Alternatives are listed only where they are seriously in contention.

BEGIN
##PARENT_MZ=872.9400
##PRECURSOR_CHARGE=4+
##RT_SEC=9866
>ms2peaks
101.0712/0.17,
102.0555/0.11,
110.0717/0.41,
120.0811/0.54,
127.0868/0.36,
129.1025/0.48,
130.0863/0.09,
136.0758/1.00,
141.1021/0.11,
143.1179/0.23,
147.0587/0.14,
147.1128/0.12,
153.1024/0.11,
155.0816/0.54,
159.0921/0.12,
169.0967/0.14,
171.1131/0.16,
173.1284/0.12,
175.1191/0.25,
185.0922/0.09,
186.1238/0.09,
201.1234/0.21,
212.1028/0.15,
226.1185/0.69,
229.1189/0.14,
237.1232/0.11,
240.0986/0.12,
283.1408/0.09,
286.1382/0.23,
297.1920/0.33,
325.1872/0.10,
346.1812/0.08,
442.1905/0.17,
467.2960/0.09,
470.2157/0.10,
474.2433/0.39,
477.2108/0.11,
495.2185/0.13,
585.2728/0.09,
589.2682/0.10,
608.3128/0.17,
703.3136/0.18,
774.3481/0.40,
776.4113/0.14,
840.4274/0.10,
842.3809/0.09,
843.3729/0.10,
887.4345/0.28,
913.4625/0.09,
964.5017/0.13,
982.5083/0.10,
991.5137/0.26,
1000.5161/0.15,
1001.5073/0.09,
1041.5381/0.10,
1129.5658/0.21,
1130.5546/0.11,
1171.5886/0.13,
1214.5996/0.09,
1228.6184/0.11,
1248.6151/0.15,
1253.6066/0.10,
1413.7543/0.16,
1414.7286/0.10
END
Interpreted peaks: 175.1191 y1, 346.1812 y3, 474.2433 y4, 589.2682 y5, 703.3136 y6, 774.3481 y7, 887.4345 y8, 1000.5161 y9, 1129.5658 y10, 1228.6184 y11, 1413.7543 y13, 913.4625 y16++, 991.5137 y18++, 286.1382 y5-H2O++, 982.5083 y9-H2O, 1171.5886 b22-H2O++, 129.1025 a1, 143.1179 int IG-CO, 171.1131 int IG, 186.1238 int GK, 201.1234 int ID-CO, 229.1189 int ID, 470.2157 int FQHG, 101.0712 imm. Q, 102.0555 imm. E, 110.0717 imm. H, 120.0811 imm. F, 136.0758 imm. Y
Suggested sequence: (+43.01)-IAIGIDLGTTYSC(+57.02)VGVFQHGKVEIIANDQGNR
Assignment confidence: 0.90
Other possibilities: none
Mods: carbamylation on the N-terminus and carbamidomethylation on C13; Chemical formula: C151H242N44O49S; Calculated mass: 3487.7518 Da; Cleavages seen: 13 of 31; Protein match: Heat shock 70 kDa protein 1-like (HSPA1L, P34931); Measured neutral mass: 3487.731 Da; Order not fixed by the main ion series: I1-V14, G15-V16, F17-H19, G20-K21, G30-N31

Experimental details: The biological material was derived from Homo sapiens. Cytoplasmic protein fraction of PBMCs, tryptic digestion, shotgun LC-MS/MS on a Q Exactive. The sample: material: peripheral blood mononuclear cells; treatment: inflammatory stimulation; extract: cytoplasmic protein fraction; method: Q Exactive, shotgun LC-MS/MS. Dissociation method: HCD.